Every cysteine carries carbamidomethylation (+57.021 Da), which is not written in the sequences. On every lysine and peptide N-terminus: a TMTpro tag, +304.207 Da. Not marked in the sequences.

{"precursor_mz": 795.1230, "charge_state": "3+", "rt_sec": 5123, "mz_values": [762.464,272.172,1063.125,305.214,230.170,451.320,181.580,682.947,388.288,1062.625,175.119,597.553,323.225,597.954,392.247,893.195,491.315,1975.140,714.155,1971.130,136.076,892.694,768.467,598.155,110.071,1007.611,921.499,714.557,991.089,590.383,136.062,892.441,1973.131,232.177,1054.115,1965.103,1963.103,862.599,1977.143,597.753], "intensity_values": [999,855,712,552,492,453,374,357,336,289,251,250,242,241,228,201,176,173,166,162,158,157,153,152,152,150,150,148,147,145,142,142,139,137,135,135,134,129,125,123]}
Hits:
1. SVVS(ph)FDKVKEPR: confident, 99%
Modified residues: phosphorylation on S4
Elemental formula: C86[13C]21H179N20[15N]6O31P
Theoretical neutral mass: 2382.3494 Da
Mass error: -0.9 ppm
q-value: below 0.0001
From protein: Scaffold attachment factor B1 (SAFB, Q15424)
Protein positions: 601-612
Precursor neutral mass: 2382.347 Da
Labelled peaks:
- y1, 175.119
- y2, 272.172
- tag ion, 305.214
- b1, 392.247
- b2, 491.315
- b3, 590.383
- y6++, 682.947
- parent-H3PO4+++, 762.464
- b6-H3PO4, 921.499
- b10-H3PO4++, 1007.611

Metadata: The sample was taken from Homo sapiens. The sample was digested using trypsin. Note that the data were acquired on Orbitrap Fusion Lumos with HCD fragmentation.